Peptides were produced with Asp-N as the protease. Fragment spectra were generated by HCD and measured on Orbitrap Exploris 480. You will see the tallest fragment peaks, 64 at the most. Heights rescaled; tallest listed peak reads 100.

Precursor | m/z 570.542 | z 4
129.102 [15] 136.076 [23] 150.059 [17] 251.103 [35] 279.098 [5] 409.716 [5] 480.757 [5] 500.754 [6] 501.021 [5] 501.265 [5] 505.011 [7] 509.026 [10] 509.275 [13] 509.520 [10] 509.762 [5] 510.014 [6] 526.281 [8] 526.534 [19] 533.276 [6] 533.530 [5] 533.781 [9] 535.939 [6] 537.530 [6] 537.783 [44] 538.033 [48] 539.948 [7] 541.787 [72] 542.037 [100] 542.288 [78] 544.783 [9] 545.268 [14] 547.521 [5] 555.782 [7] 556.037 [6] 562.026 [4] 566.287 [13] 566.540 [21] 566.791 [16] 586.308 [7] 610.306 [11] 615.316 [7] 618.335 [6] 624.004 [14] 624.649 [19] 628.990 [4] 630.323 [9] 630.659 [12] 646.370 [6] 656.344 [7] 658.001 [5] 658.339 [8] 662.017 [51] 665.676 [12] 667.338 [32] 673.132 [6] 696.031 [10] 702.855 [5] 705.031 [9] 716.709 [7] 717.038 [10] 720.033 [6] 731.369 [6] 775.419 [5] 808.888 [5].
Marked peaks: 136.076 imm Y; 150.059 y1+; 251.103 a2+; 279.098 b2+; 409.716 b6++; 500.754 b9-NH3++; 501.021 y17++++; 539.948 y14+++; 541.787 y18++++; 542.037 y18++++ isotope; 542.288 y18++++ 2nd isotope; 544.783 b10++; 545.268 b14+++; 566.287 prec-NH3++++; 566.540 prec-NH3++++ isotope; 566.791 prec-NH3++++ 2nd isotope; 610.306 b11++; 630.323 b16+++; 630.659 b16+++ isotope; 646.370 y5+; 658.339 y11-H2O++; 667.338 y11++; 702.855 y12++; 731.369 y13++; 775.419 y6+; 808.888 b14-NH3++
Peptide call: DYNLRRGAAAMREEVRQLM - 99%
Modifications: none; Measured neutral mass: 2278.139 Da